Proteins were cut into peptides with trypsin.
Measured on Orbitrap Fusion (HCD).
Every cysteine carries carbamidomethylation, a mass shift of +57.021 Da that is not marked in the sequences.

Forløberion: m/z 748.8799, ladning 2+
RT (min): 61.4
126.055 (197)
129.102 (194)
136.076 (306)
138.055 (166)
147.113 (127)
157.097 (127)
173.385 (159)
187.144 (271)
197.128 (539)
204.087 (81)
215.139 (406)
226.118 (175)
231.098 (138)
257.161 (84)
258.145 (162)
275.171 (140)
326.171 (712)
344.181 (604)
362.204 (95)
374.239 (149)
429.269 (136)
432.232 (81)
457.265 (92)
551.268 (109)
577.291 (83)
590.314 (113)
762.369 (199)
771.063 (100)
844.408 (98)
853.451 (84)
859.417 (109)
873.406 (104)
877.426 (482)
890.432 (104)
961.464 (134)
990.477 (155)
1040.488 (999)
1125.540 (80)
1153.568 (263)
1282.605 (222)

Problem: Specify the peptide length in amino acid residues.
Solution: It has 13 residues.

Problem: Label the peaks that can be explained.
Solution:
y9 1040.488
b3-H2O 326.171
b3 344.181
b2-H2O 197.128
y8 877.426
b2 215.139
Imm-Y 136.076
a2 187.144
y10 1153.568
y11 1282.605
y1-H2O 129.102
y2-NH3 258.145
y3 374.239
y2 275.171
internal-TE 231.098
a4 429.269
y1 147.113
y5 590.314
y8-H2O 859.417
b4 457.265
y2-H2O 257.161
y10++ 577.291

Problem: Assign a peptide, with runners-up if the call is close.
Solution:
1. ITEIYEGTSEVQK 0.99

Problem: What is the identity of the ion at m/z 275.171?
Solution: At m/z 275.171 the ion is y2, which denotes the last 2 residues (QK), charge 1+.

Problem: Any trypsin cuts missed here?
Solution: Missed cleavages: none.